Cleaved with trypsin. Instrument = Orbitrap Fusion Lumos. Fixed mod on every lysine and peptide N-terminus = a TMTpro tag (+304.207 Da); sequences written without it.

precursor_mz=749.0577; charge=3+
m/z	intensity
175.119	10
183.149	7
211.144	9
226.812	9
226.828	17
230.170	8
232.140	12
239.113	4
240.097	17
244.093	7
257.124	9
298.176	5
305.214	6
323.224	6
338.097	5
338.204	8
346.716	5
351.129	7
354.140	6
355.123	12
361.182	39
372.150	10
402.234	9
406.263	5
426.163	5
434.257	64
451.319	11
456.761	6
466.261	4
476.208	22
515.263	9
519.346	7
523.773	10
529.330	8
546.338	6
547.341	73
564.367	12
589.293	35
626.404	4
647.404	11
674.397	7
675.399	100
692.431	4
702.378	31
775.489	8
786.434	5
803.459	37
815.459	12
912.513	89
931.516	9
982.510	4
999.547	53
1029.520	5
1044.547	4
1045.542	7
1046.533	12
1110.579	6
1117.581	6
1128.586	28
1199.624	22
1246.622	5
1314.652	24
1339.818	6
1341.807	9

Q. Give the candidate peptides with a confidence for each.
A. ELQQQDAESPLIIDEGR (confidence 0.99)

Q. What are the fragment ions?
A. 175.12 = y1, 232.14 = y2, 361.18 = y3, 476.21 = y4, 589.29 = y5, 702.38 = y6, 815.46 = y7, 912.51 = y8, 456.76 = y8++, 999.55 = y9, 1128.59 = y10, 1199.62 = y11, 1314.65 = y12, 434.26 = b1, 547.34 = b2, 675.40 = b3, 803.46 = b4, 931.52 = b5, 1046.53 = b6, 1117.58 = b7, 1246.62 = b8, 982.51 = y9-NH3, 1110.58 = y10-H2O, 529.33 = b2-H2O, 786.43 = b4-NH3, 1029.52 = b6-NH3, 406.26 = a1, 519.35 = a2, 647.40 = a3, 183.15 = internal PL-CO, 211.14 = internal PL, 244.09 = internal QD, 257.12 = internal QQ, 298.18 = internal SPL, 372.15 = internal QQD, 305.21 = whole tag